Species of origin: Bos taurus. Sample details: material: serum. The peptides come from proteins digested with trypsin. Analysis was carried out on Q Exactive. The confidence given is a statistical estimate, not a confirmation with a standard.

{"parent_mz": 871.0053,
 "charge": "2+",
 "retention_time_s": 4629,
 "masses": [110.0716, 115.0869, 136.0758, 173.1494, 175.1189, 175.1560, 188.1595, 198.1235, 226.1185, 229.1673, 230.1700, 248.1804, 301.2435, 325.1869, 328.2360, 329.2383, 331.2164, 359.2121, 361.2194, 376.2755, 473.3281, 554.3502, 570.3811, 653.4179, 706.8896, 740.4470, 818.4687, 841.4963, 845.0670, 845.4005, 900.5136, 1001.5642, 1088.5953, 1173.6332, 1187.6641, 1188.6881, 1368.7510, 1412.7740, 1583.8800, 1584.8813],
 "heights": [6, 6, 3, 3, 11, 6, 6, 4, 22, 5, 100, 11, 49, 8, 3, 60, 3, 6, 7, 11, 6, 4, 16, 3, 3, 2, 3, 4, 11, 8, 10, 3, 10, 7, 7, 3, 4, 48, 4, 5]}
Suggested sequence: (+229.16)-VPQVSTPTLVEVSR (confidence 0.99)
Modifications: a TMT 6/10/11-plex tag on the N-terminus
Elemental formula: C74[13C]4H134N19[15N]O24
Calculated mass: 1739.9984 Da
Precursor mass error: -1.4 ppm
Intensity explained: 72%
Bonds covered: 7 of 13
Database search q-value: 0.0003
Measured neutral mass: 1739.996 Da
Order not shown by the fragments: P2-Q3, P7-E11, V12-S13
Assignments: 175.1189 = y1 | 198.1235 = int(PQ-CO) | 226.1185 = int(PQ) | 230.1700 = tag ion | 301.2435 = a1 | 325.1869 = int(PQV) | 329.2383 = b1 | 361.2194 = y3 | 554.3502 = b3 | 653.4179 = b4 | 706.8896 = y13++ | 740.4470 = b5 | 841.4963 = b6 | 900.5136 = y8 | 1001.5642 = y9 | 1088.5953 = y10 | 1187.6641 = y11 | 1412.7740 = y13